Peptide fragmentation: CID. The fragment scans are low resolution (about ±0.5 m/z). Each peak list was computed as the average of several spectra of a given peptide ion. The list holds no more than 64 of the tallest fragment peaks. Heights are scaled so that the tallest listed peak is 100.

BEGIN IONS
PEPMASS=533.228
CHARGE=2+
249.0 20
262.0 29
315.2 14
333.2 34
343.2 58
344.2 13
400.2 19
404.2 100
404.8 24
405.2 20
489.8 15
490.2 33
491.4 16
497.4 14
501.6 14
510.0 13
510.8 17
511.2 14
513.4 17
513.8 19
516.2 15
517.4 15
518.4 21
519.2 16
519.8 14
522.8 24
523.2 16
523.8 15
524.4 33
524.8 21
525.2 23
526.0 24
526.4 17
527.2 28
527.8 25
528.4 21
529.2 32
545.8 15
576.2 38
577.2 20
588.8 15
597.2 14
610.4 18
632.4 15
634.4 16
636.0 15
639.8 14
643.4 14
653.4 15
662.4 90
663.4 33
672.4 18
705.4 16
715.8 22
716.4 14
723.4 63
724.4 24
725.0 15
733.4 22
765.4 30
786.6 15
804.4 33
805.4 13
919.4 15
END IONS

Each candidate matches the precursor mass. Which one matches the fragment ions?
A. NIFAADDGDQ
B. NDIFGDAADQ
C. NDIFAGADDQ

B. b and y ions matched: 5 for A, 12 for B and 7 for C.

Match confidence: 99%
Fragment assignments: 262.0 -> y2+; 315.2 -> a3+ or y3-H2O+; 333.2 -> y3+; 343.2 -> b3+; 404.2 -> y4+; 490.2 -> b4+; 524.4 -> precursor-H2O++; 529.2 -> b5-H2O+; 576.2 -> y6+; 662.4 -> b6+; 663.4 -> b6+ iso1; 716.4 -> b7-NH3+; 723.4 -> y7+; 724.4 -> y7+ iso1; 733.4 -> b7+; 804.4 -> b8+; 805.4 -> b8+ iso1; 919.4 -> b9+